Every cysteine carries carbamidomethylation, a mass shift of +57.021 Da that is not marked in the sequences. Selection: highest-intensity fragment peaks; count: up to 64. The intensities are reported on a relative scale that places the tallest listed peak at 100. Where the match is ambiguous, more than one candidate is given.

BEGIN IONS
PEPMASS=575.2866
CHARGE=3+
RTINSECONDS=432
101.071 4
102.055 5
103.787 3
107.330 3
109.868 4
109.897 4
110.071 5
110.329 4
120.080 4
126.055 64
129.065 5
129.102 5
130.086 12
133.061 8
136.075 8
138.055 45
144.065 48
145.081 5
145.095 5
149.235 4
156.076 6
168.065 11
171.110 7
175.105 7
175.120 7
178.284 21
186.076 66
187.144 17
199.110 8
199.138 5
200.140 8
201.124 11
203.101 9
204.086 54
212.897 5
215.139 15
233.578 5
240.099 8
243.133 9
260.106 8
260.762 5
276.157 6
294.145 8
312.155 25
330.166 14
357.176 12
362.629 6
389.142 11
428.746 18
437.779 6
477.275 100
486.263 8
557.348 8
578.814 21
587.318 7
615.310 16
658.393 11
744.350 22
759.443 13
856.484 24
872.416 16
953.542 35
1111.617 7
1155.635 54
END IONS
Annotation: {"477.275": "y9²⁺", "186.076": "ox HexNAc-H2O", "204.086": "ox HexNAc", "1155.635": "Y0", "144.065": "ox HexNAc fragment", "138.055": "ox HexNAc fragment", "953.542": "y9", "856.484": "y8", "428.746": "y8²⁺", "759.443": "y7", "168.065": "ox HexNAc-2H2O", "658.393": "y6", "203.101": "b2", "557.348": "y5", "199.110": "int(TP)", "175.120": "y1", "175.105": "a2"}
Ranking:
- TTPPTTATPIR + O-linked sugar of composition HexNAc2Hex1 (+568.212 Da) (site open) - fairly high, 90%
Observed mass: 1722.838 Da

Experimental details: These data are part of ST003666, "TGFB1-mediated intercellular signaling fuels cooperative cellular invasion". Organism: Homo sapiens. Recorded for this sample: material: conditioned medium; strain: leader subpopulation. Peptides were produced with trypsin as the protease. MS instrument: Thermo Orbitrap Fusion Lumos Tribrid | fragmentation: HCD.